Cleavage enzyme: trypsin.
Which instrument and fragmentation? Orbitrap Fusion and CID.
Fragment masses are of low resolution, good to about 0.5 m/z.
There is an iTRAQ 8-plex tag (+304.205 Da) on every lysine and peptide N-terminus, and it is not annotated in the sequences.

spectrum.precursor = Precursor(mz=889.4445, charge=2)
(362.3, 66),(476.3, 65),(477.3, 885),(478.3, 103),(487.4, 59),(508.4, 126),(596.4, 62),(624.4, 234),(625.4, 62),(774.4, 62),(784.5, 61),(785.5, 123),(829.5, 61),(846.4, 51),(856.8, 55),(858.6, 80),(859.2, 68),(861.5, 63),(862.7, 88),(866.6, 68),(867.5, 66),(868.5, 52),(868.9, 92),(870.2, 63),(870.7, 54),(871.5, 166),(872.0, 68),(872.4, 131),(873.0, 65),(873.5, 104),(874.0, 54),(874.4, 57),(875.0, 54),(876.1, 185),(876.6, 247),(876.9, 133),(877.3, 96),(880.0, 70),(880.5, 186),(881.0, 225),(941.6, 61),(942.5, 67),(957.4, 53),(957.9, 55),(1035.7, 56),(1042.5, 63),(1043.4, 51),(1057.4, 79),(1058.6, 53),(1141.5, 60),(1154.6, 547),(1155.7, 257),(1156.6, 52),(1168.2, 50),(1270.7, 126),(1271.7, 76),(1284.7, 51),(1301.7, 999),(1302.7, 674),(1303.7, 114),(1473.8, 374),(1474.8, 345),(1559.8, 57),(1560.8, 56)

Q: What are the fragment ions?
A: 508.4: y4, 1057.4: y9, 1154.6: y10 +P, 1301.7: y11 +F, 362.3: b1 +G, 477.3: b2 +D, 624.4: b3 +F, 1042.5: b7, 1141.5: b8 +V, 1270.7: b9 +E, 1284.7: y11-17, 861.5: b6-18, 596.4: a3, 880.5: precursor-18^2+, 478.3: b2 13C, 625.4: b3 13C, 1043.4: b7 13C, 1058.6: y9 13C, 1155.7: y10 13C, 1271.7: b9 13C, 1302.7: y11 13C

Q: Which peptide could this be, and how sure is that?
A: GDFPGTYVEYIGR - 98%

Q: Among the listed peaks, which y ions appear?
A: y4, y9, y10 and y11.